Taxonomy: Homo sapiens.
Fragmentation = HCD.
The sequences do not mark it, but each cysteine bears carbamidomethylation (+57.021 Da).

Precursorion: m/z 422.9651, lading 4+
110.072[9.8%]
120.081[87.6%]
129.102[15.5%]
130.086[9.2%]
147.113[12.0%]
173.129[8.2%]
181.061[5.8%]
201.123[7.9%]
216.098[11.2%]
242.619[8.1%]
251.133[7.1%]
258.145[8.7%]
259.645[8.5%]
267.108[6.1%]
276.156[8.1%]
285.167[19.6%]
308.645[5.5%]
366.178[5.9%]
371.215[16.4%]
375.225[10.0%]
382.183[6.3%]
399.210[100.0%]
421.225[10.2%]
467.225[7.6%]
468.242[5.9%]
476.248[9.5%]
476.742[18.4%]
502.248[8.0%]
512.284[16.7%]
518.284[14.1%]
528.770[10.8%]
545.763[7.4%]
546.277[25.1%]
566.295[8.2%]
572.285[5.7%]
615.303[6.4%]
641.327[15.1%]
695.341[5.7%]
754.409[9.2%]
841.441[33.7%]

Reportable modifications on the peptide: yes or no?
No modification to report.

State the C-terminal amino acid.
Lysine [K].

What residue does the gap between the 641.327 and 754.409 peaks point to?
A gap of 113.082 fits leucine or isoleucine (L/I), residue mass 113.084.

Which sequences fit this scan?
1) RQNFSSQSLEHVEK | very high, 99%

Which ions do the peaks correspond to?
110.07	imm H
120.08	imm F
129.10	y1-18
130.09	y1-17
147.11	y1
173.13	internal SL-28
201.12	internal SL
216.10	internal SQ
258.15	y2-18
267.11	internal EH
276.16	y2
285.17	b2
308.65	b5-17(2+)
366.18	internal EHV
371.22	a3
375.23	y3
382.18	b3-17
399.21	b3
421.23	y7(2+)
467.23	internal SLEH
476.25	y8-18(2+)
476.74	y8-17(2+)
512.28	y4
518.28	a4
528.77	y9(2+)
546.28	b4
572.29	y10(2+)
615.30	b5-18
641.33	y5
754.41	y6
841.44	y7

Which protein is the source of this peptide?
DNA excision repair protein ERCC-6-like (ERCC6L, Q2NKX8), residues 964 to 977.

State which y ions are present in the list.
y1, y2, y3, y4, y5, y6, y7, y9 and y10.